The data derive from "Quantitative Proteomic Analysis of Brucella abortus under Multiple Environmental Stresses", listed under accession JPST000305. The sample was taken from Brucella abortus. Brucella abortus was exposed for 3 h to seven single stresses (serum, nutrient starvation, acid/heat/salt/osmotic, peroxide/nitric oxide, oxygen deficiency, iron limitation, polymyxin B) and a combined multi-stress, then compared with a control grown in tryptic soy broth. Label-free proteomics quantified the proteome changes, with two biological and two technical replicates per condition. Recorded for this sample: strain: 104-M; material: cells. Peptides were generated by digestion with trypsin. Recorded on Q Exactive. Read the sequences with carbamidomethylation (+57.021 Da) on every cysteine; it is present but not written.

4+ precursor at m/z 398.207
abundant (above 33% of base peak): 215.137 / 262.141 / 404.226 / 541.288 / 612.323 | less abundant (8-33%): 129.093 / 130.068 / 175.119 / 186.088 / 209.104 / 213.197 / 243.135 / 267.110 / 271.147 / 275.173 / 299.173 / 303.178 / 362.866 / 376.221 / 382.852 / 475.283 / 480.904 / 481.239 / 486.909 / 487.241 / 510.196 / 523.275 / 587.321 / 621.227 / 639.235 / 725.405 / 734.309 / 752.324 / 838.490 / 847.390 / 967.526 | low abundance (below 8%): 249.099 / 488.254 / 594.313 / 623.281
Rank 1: LENEHEIIAHTAGR
Match confidence: 99%
PTMs: none; Explained intensity: 67%; Bond coverage: 9 of 13; Source protein: Translation initiation factor IF-1 (infA, P0C108); Position in protein: 26-39; Order not shown by the fragments: L1-E2, N3-H5, A12-G13
Explained peaks: {"y1": 175.119, "int(AH)": 209.104, "a2": 215.137, "b2": 243.135, "int(EH-H2O)": 249.099, "y5-H2O²⁺": 262.141, "int(EH)": 267.110, "y5²⁺": 271.147, "y3": 303.178, "y4": 404.226, "b8-NH3²⁺": 481.239, "int(ENEH)": 510.196, "y5-H2O": 523.275, "y5": 541.288, "y6-H2O": 594.313, "y6": 612.323, "b5": 623.281, "y7": 725.405, "b6-H2O": 734.309, "b6": 752.324, "y8": 838.490, "b7-H2O": 847.390, "y9": 967.526}